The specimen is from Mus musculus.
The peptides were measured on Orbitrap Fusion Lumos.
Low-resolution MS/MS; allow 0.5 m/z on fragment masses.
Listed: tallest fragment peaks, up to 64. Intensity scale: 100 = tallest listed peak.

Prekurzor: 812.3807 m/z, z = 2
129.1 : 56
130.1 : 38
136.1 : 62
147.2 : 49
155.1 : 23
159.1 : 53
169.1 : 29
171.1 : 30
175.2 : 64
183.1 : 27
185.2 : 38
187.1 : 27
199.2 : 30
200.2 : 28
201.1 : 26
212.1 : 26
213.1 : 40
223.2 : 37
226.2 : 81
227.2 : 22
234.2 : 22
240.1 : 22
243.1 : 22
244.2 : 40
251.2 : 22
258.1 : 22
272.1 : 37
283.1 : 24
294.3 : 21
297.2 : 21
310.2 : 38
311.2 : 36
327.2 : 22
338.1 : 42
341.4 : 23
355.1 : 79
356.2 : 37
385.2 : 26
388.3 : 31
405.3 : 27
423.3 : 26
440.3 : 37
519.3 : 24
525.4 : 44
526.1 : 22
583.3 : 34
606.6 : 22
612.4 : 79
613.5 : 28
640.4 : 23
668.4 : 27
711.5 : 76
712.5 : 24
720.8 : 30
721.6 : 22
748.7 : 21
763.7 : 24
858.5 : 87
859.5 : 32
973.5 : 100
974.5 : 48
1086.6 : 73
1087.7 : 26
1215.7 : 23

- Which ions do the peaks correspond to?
  175.2 (y1), 183.1 (b2-H3PO4), 388.3 (y3), 440.3 (b4-H3PO4), 525.4 (y4), 612.4 (y5), 613.5 (y5 isotope), 668.4 (b6-H3PO4), 711.5 (y6), 712.5 (y6 isotope), 763.7 (p-H3PO4²⁺), 858.5 (y7), 859.5 (y7 isotope), 973.5 (y8), 974.5 (y8 isotope), 1086.6 (y9), 1087.7 (y9 isotope), 1215.7 (y10)

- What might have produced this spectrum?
  * LS(+79.97)QELDFVSHNVR, probability 99%

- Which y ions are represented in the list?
  y1, y3, y4, y5, y6, y7, y8, y9 and y10.

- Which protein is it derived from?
  Nucleobindin-1 (Nucb1, Q02819), residues 84 to 96.